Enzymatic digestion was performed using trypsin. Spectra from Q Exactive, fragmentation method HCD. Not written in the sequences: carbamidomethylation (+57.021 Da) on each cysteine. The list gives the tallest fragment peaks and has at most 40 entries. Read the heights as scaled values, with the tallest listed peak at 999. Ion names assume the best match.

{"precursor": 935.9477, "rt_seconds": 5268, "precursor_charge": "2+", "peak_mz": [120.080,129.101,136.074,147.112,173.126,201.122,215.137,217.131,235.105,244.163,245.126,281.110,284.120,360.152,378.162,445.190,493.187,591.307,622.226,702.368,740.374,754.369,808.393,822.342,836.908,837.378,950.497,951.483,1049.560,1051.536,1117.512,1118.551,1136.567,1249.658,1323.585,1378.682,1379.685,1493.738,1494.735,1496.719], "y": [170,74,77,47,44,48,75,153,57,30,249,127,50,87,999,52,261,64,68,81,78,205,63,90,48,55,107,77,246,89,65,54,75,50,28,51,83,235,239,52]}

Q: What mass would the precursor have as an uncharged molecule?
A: In daltons, 1869.881, from (m/z − 1.00728) × 2.

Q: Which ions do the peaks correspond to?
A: 281.11 [y2 +FD], 378.16 [y3 +P], 493.19 [y4 +D], 622.23 [y5 +E], 822.34 [y7 +SI], 235.11 [b2 +SF], 591.31 [b5 +IKD], 754.37 [b6 +Y], 1049.56 [b9 +PVV], 1249.66 [b11 +SI], 1493.74 [b13 +ED], 360.15 [y3-H2O], 173.13 [int SI-CO], 201.12 [int SI], 217.13 [int PF-CO], 245.13 [int PF], 445.19 [int SIED], 120.08 [imm F], 136.07 [imm Y], 1494.74 [b13 13C]

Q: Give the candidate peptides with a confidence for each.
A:
1. SFIKDYPVVSIEDPFD, secure

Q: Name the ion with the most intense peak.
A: Ion y3 is the peak at m/z 378.162: the last 3 residues (PFD), charge 1+.

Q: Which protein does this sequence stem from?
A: Alpha-enolase (ENO1, P06733), residues 282 to 297.

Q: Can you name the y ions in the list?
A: y2, y3, y4, y5 and y7.

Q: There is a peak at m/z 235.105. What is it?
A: The peak at m/z 235.105 belongs to b2, i.e. the first 2 residues (SF), charge 1+.